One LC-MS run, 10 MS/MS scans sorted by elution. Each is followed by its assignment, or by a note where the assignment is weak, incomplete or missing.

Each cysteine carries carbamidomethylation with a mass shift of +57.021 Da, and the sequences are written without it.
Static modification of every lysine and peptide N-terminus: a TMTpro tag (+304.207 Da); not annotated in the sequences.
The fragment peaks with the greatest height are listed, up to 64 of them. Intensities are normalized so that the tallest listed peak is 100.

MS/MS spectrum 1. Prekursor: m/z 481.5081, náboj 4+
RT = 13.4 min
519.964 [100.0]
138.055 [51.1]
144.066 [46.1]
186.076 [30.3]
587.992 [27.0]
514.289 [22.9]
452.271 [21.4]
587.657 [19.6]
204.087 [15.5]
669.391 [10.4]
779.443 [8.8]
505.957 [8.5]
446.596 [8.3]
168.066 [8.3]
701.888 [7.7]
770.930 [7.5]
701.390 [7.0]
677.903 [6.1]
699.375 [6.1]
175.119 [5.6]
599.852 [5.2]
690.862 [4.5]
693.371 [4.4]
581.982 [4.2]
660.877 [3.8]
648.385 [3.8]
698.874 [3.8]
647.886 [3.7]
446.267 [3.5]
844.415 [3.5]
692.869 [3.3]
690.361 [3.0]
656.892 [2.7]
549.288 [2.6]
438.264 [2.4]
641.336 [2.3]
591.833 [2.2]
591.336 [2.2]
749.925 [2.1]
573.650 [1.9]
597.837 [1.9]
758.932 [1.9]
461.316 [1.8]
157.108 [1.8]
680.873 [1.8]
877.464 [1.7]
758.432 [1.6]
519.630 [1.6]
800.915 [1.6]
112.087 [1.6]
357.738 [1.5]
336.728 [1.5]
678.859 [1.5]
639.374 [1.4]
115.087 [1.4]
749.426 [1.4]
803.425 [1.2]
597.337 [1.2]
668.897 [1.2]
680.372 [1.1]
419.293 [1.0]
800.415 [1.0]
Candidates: unidentified

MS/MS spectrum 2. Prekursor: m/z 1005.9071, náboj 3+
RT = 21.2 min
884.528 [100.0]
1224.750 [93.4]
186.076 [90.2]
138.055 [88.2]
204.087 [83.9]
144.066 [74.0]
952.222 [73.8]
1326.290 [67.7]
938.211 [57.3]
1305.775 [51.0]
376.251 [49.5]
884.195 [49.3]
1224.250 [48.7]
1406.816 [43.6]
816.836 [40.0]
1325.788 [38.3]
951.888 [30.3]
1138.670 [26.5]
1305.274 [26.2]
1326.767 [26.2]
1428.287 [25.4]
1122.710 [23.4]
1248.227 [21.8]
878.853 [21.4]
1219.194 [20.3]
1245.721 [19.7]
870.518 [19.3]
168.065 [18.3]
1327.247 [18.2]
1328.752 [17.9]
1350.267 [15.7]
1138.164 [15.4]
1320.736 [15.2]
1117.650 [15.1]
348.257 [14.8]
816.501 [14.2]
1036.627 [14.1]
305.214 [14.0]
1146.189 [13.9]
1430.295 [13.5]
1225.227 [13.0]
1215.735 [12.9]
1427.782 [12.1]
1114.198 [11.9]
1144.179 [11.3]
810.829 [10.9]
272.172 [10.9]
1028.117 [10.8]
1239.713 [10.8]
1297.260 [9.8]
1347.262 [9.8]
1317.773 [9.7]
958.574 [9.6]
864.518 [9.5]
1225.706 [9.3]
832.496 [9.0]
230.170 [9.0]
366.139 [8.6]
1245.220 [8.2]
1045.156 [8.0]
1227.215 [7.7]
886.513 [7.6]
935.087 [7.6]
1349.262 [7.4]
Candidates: none found

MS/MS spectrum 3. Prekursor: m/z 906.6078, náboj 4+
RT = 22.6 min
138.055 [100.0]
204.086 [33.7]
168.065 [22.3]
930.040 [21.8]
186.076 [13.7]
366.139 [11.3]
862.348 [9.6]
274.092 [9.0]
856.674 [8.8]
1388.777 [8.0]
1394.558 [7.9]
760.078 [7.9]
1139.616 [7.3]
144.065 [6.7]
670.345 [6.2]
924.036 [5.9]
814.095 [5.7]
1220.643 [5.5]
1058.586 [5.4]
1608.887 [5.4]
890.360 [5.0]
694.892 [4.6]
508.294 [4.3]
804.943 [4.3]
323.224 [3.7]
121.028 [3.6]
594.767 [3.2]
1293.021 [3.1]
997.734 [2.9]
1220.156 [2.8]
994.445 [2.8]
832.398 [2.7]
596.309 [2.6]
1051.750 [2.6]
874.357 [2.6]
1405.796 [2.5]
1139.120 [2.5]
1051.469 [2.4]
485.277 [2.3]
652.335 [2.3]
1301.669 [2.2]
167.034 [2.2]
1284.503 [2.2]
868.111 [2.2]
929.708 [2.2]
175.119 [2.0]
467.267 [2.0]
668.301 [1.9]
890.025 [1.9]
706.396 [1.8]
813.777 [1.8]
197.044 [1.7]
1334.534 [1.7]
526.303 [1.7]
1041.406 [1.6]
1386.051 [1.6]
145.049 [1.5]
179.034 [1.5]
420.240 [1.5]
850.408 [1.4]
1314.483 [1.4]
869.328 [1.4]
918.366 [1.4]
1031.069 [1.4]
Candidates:
  DVECGEGHFCHDNQTCCR plus an N-glycan near 1038 Da; its composition is open 90%
Assignments: 138.055 is HexNAc fragment | 144.065 is HexNAc fragment | 168.065 is HexNAc-2H2O | 175.119 is y1 | 186.076 is HexNAc-H2O | 204.086 is HexNAc | 366.139 is HexHexNAc | 420.240 is b1 | 594.767 is b8^2+ | 668.301 is b9^2+ | 862.348 is Y0^3+ | 874.357 is b12^2+ | 930.040 is Y1^3+ | 994.445 is b6 | 997.734 is Y2^3+ | 1051.469 is b7 | 1051.750 is Y3^3+ | 1293.021 is Y0^2+ | 1394.558 is Y1^2+

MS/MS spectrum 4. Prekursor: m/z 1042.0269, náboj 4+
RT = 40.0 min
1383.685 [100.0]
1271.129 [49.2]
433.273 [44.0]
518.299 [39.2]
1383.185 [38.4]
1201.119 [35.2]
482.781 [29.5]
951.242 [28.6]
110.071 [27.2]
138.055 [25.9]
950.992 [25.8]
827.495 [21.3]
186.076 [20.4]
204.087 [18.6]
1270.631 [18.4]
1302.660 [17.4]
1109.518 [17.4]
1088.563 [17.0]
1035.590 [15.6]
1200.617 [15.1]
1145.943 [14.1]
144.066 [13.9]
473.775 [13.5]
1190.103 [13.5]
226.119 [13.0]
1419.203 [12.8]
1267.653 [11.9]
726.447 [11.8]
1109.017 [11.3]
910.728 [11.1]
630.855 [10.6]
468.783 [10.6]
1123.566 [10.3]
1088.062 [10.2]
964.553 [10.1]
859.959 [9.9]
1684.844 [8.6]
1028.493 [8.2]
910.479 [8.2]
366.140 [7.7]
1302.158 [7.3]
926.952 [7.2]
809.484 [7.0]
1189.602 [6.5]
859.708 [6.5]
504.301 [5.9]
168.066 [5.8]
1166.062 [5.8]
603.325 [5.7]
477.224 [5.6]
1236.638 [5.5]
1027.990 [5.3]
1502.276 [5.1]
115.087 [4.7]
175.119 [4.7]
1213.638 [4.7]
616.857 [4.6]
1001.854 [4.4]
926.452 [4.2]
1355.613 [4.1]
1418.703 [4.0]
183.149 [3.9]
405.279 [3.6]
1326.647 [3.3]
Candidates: no confident match

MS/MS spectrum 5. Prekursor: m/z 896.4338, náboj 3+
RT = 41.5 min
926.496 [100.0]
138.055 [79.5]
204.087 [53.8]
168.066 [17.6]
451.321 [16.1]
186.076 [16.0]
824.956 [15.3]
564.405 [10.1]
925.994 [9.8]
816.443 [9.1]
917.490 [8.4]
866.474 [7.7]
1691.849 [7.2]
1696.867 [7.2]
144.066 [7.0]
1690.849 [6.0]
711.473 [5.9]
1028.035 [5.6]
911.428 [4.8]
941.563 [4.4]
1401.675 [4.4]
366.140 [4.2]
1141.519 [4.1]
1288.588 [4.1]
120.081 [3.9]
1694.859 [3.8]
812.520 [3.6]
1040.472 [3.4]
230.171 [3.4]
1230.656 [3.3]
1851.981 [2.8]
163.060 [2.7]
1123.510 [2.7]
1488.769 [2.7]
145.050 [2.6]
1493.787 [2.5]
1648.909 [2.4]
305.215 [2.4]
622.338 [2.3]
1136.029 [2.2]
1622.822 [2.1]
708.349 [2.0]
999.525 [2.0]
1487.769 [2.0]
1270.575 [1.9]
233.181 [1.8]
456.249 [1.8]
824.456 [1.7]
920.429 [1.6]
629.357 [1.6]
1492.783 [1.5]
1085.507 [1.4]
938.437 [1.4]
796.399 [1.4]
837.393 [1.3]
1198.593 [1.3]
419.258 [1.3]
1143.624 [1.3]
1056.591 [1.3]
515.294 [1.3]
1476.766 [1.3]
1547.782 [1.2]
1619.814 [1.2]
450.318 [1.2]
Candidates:
  N[Glycan:HexNAc2Hex3Fuc1]SSDETFLK 90%
Assignments: 120.081 is immonium F | 138.055 is HexNAc fragment | 144.066 is HexNAc fragment | 168.066 is HexNAc-2H2O | 186.076 is HexNAc-H2O | 204.087 is HexNAc | 305.215 is intact tag | 366.140 is HexHexNAc | 419.258 is b1 | 451.321 is y1 | 564.405 is y2 | 708.349 is b4 | 711.473 is y3 | 812.520 is y4 | 824.956 is Y0^2+ | 837.393 is b5 | 920.429 is b6-18 | 926.496 is Y1^2+ | 938.437 is b6 | 941.563 is y5 | 999.525 is Y1+Fuc^2+ | 1028.035 is Y2^2+ | 1056.591 is y6 | 1085.507 is b7 | 1143.624 is y7 | 1198.593 is b8 | 1230.656 is y8 | 1648.909 is Y0 | 1851.981 is Y1

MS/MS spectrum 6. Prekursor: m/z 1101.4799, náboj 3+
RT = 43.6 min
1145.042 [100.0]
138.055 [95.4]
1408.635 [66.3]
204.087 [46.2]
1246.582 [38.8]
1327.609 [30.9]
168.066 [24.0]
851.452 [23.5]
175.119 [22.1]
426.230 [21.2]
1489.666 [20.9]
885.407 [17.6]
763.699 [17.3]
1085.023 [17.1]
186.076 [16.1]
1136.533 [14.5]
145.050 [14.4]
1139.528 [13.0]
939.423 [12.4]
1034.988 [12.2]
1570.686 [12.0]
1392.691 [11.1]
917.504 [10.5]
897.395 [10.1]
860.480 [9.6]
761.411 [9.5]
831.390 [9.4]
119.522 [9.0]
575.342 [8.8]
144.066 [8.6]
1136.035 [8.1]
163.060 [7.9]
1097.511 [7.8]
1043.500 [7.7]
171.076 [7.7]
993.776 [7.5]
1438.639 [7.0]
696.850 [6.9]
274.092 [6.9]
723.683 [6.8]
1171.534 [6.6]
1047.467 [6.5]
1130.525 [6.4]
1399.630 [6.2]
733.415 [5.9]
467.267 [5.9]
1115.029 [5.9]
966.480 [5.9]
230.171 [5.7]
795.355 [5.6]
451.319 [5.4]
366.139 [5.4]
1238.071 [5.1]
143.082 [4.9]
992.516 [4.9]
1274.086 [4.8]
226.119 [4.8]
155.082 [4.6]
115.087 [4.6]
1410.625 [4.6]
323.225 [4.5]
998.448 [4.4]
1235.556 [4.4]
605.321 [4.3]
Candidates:
  CN[Glycan:HexNAc2Hex5]DTVPEDFEPFRR 90%
Assignments: 138.055 is HexNAc fragment | 144.066 is HexNAc fragment | 168.066 is HexNAc-2H2O | 175.119 is y1 | 186.076 is HexNAc-H2O | 204.087 is HexNAc | 366.139 is HexHexNAc | 426.230 is y6^2+ | 575.342 is y4 | 696.850 is y11^2+ | 763.699 is Y1^3+ | 831.390 is Y2^3+ | 851.452 is y6 | 885.407 is Y3^3+ | 939.423 is Y4^3+ | 966.480 is y7 | 1043.500 is Y0^2+ | 1145.042 is Y1^2+ | 1235.556 is b8 | 1246.582 is Y2^2+ | 1327.609 is Y3^2+ | 1392.691 is y11 | 1408.635 is Y4^2+ | 1489.666 is Y5^2+

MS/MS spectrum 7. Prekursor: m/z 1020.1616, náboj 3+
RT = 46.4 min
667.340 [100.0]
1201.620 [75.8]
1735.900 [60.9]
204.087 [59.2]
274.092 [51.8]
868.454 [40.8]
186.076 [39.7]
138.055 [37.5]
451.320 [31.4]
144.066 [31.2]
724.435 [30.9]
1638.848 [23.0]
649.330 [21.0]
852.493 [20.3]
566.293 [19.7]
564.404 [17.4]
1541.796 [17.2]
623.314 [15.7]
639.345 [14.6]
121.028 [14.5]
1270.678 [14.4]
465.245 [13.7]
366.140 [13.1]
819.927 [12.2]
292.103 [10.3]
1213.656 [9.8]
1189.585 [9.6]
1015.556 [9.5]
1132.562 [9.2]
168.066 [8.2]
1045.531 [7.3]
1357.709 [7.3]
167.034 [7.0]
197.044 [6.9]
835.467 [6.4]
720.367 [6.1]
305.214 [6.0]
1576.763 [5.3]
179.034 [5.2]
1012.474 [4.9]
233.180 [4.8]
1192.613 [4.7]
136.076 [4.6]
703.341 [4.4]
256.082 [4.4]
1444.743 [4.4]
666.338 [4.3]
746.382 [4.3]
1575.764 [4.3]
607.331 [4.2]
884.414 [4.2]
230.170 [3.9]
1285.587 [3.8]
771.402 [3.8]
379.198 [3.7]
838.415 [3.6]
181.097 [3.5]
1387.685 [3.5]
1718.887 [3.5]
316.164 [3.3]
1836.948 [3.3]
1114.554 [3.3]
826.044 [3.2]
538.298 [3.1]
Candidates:
  CTTPPPSSGPTYQCLK plus O-linked sugar of composition HexNAc1Hex1NeuAc1 (+656.228 Da), site not determined 90%
Assignments: 136.076 is immonium Y | 138.055 is HexNAc fragment | 144.066 is HexNAc fragment | 168.066 is HexNAc-2H2O | 186.076 is HexNAc-H2O | 204.087 is HexNAc | 274.092 is NeuAc-H2O | 292.103 is NeuAc | 305.214 is intact tag | 366.140 is HexHexNAc | 379.198 is internal PPPS | 451.320 is y1 | 465.245 is b1 | 538.298 is a2 | 564.404 is y2 | 566.293 is b2 | 607.331 is y7^2+ | 639.345 is a3 | 649.330 is b3-18 | 667.340 is b3 | 724.435 is y3 | 746.382 is b4-18 | 771.402 is y11^2+ | 819.927 is y12^2+ | 835.467 is y4-17 | 852.493 is y4 | 868.454 is y13^2+ | 1015.556 is y5 | 1045.531 is b7 | 1114.554 is b8-18 | 1132.562 is b8 | 1189.585 is b9 | 1201.620 is Y0^2+ | 1213.656 is y7 | 1270.678 is y8 | 1357.709 is y9 | 1387.685 is b11 | 1444.743 is y10 | 1541.796 is y11 | 1638.848 is y12 | 1718.887 is y13-17 | 1735.900 is y13 | 1836.948 is y14

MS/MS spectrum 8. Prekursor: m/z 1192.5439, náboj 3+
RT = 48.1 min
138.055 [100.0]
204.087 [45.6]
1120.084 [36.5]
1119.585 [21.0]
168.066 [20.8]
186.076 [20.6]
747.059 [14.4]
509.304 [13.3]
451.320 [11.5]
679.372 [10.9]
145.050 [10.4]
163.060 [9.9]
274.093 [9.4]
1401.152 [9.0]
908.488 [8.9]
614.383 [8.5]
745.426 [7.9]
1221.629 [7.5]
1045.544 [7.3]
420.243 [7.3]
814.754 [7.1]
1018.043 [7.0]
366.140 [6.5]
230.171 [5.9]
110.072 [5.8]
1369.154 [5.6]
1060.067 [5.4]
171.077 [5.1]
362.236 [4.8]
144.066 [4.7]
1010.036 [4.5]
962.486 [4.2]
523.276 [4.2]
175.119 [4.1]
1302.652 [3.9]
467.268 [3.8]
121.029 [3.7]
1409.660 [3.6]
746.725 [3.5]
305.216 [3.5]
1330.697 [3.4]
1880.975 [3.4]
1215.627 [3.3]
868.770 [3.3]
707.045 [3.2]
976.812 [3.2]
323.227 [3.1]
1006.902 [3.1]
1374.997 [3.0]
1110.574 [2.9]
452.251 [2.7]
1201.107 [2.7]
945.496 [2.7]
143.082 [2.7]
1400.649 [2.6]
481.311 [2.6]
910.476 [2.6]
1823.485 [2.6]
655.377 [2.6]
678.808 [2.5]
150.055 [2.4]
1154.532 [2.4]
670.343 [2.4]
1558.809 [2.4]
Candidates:
  DLN[Glycan:HexNAc2Hex7]ETIHYMYK 90%
Assignments: 110.072 is immonium H | 138.055 is HexNAc fragment | 144.066 is HexNAc fragment | 168.066 is HexNAc-2H2O | 186.076 is HexNAc-H2O | 204.087 is HexNAc | 305.216 is intact tag | 366.140 is HexHexNAc | 420.243 is b1 | 451.320 is y1 | 523.276 is y5^2+ | 614.383 is y2 | 745.426 is y3 | 746.725 is Y1^3+ | 908.488 is y4 | 1018.043 is Y0^2+ | 1045.544 is y5 | 1110.574 is b7-17 | 1119.585 is Y1^2+ | 1120.084 is Y1^2+ M+1

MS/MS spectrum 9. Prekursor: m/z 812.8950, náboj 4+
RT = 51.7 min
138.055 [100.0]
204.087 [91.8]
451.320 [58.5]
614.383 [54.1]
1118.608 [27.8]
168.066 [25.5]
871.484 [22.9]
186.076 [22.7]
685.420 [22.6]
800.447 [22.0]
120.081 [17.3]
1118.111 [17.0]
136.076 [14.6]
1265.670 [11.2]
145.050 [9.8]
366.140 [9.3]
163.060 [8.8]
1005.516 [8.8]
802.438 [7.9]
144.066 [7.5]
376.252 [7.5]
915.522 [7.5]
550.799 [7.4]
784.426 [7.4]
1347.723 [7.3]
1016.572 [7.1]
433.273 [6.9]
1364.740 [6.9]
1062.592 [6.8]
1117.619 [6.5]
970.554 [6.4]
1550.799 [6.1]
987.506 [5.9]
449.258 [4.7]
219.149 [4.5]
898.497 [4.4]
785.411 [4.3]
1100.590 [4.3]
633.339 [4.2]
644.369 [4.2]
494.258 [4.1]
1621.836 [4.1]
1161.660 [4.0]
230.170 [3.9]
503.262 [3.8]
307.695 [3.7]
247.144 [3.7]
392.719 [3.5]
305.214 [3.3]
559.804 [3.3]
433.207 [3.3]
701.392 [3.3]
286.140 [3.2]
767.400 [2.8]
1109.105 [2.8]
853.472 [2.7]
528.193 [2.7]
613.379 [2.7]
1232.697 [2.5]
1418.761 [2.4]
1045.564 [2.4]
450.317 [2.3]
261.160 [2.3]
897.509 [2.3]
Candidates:
  AGPN[Glycan:HexNAc2Hex5]GTLFVADAYK 90%
Assignments: 120.081 is immonium F | 136.076 is immonium Y | 138.055 is HexNAc fragment | 144.066 is HexNAc fragment | 168.066 is HexNAc-2H2O | 186.076 is HexNAc-H2O | 204.087 is HexNAc | 219.149 is internal FV-28 | 247.144 is internal FV | 261.160 is internal LF | 286.140 is internal VAD | 305.214 is intact tag | 307.695 is y2^2+ | 366.140 is HexHexNAc | 376.252 is b1 | 433.207 is internal FVAD | 433.273 is b2 | 451.320 is y1 | 528.193 is Hex2HexNAc | 550.799 is y7-17^2+ | 614.383 is y2 | 644.369 is b4 | 685.420 is y3 | 701.392 is b5 | 784.426 is b6-18 | 785.411 is b6-17 | 800.447 is y4 | 802.438 is b6 | 853.472 is y5-18 | 871.484 is y5 | 897.509 is b7-18 | 898.497 is b7-17 | 915.522 is b7 | 970.554 is y6 | 1016.572 is Y0^2+ | 1045.564 is b8-17 | 1062.592 is b8 | 1100.590 is y7-17 | 1117.619 is y7 | 1118.111 is Y1^2+ | 1118.608 is Y1^2+ M+1 | 1161.660 is b9 | 1232.697 is b10 | 1347.723 is b11 | 1418.761 is b12

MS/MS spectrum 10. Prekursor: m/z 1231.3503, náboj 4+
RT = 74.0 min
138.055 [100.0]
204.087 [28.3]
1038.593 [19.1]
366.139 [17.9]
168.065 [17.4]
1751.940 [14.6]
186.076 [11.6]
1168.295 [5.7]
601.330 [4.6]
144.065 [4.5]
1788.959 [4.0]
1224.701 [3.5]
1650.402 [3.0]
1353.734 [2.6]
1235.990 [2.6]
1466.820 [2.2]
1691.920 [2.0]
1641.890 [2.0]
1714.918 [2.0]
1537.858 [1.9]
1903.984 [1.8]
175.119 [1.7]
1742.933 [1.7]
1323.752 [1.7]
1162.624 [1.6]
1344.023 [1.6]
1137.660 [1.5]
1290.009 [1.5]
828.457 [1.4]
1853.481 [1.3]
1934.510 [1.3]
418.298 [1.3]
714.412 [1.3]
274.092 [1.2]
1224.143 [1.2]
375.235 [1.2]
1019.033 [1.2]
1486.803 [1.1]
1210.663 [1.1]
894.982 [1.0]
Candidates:
  LNN[Glycan:HexNAc4Hex5]LTFLYLDHNALESVPLNLPESLR 90%
Assignments: 138.055 is HexNAc fragment | 144.065 is HexNAc fragment | 168.065 is HexNAc-2H2O | 175.119 is y1 | 186.076 is HexNAc-H2O | 204.087 is HexNAc | 366.139 is HexHexNAc | 375.235 is y3 | 418.298 is b1 | 601.330 is y5 | 714.412 is y6 | 828.457 is y7 | 894.982 is y16^2+ | 1038.593 is y9 | 1137.660 is y10 | 1168.295 is Y1^3+ | 1224.701 is y11 | 1235.990 is Y2^3+ | 1290.009 is Y3^3+ | 1344.023 is Y4^3+ | 1353.734 is y12 | 1466.820 is y13 | 1537.858 is y14 | 1650.402 is Y0^2+ | 1751.940 is Y1^2+ | 1788.959 is y16 | 1853.481 is Y2^2+ | 1903.984 is y17 | 1934.510 is Y3^2+

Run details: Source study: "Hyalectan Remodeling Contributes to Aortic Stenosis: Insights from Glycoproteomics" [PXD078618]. The sample is from Homo sapiens. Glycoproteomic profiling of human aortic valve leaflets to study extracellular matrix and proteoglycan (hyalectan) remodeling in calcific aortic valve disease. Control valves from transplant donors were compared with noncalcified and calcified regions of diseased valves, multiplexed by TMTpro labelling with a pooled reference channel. Proteins were proteolysed with trypsin. These are HCD spectra acquired on Orbitrap Ascend.